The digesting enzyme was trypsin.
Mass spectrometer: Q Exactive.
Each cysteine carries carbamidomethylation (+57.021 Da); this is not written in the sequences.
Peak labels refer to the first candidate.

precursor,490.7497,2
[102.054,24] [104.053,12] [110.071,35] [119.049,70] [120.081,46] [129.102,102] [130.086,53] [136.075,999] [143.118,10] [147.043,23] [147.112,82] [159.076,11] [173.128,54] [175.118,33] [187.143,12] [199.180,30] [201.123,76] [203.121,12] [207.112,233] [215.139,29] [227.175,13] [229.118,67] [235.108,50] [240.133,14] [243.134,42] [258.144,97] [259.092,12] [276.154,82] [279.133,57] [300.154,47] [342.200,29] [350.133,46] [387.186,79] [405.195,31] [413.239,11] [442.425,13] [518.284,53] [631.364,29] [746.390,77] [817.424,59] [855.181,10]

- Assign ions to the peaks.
  m/z 147.112: y1 +K
m/z 276.154: y2 +E
m/z 405.195: y3 +E
m/z 518.284: y4 +L
m/z 631.364: y5 +L
m/z 746.390: y6 +D
m/z 817.424: y7 +A
m/z 235.108: b2 +YA
m/z 350.133: b3 +D
m/z 129.102: y1-H2O
m/z 130.086: y1-NH3
m/z 258.144: y2-H2O
m/z 387.186: y3-H2O
m/z 207.112: a2
m/z 199.180: int(LL-CO)
m/z 201.123: int(DL-CO)
m/z 215.139: int(LE-CO)
m/z 227.175: int(LL)
m/z 229.118: int(DL)
m/z 243.134: int(LE)
m/z 259.092: int(EE)
m/z 300.154: int(ADL)
m/z 342.200: int(DLL)
m/z 413.239: int(ADLL)
m/z 102.054: immonium E
m/z 136.075: immonium Y

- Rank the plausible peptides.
  YADLLEEK, very strong, 99%

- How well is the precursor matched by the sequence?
  -1.4 ppm, based on a calculated m/z of 490.7504.

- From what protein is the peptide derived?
  diguanylate cyclase (HMPREF9195_00133, A0AA87THM2, Treponema medium), residues 795 to 802.

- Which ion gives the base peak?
  The ion immonium Y accounts for m/z 136.075: the immonium ion of tyrosine.